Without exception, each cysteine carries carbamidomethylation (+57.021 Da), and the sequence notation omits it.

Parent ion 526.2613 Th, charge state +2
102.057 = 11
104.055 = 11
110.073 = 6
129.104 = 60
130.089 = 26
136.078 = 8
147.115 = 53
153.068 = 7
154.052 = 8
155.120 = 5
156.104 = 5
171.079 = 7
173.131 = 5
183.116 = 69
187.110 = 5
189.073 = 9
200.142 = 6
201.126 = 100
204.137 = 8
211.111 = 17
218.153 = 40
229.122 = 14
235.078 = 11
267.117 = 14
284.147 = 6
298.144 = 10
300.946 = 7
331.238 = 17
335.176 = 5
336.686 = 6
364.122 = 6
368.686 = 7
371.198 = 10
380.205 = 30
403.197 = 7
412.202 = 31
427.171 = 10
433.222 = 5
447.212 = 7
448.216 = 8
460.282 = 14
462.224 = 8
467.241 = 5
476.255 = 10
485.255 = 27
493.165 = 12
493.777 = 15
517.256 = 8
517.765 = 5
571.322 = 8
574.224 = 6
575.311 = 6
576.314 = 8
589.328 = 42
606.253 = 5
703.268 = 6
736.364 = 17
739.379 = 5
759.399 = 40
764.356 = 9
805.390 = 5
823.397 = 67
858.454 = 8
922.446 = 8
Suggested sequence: EVSM(ox)EEIAK
Confidence in the match: 0.99
Runners-up: none close
Elemental formula: C43H74N10O18S; Calculated monoisotopic mass: 1050.4903 Da; Error: +16.8 ppm; Bond coverage: 7 of 8; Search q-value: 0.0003; Protein: Collagenase-like protease (yrrO, A0A1D2LTC6); Location: 147-155; Species: Brochothrix thermosphacta; Precursor neutral mass: 1050.508 Da
Peak identities: 102.06 -> a1, 104.06 -> M immonium, 129.10 -> y1-H2O, 130.09 -> y1-NH3, 147.12 -> y1, 187.11 -> internal VS, 200.14 -> y2-H2O, 201.13 -> a2, 211.11 -> b2-H2O, 218.15 -> y2, 229.12 -> b2, 235.08 -> internal SM(ox), 298.14 -> b3-H2O, 331.24 -> y3, 336.69 -> y6-CH4SO 2+, 364.12 -> internal SM(ox)E, 368.69 -> y6 2+, 380.21 -> y7-CH4SO 2+, 403.20 -> y7-H2O 2+, 412.20 -> y7 2+, 460.28 -> y4, 493.17 -> internal SM(ox)EE, 517.26 -> precursor-H2O 2+, 574.22 -> b5-H2O, 589.33 -> y5, 703.27 -> b6-H2O, 736.36 -> y6, 759.40 -> y7-CH4SO, 805.39 -> y7-H2O, 823.40 -> y7

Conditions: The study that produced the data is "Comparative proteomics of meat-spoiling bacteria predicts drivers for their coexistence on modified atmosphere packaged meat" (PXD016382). Conditions of this sample: material: bacterial cells; medium: meat simulation medium; time: exponential growth phase. Peptides were produced with trypsin as the protease. Run on Q Exactive HF-X, fragmented with HCD.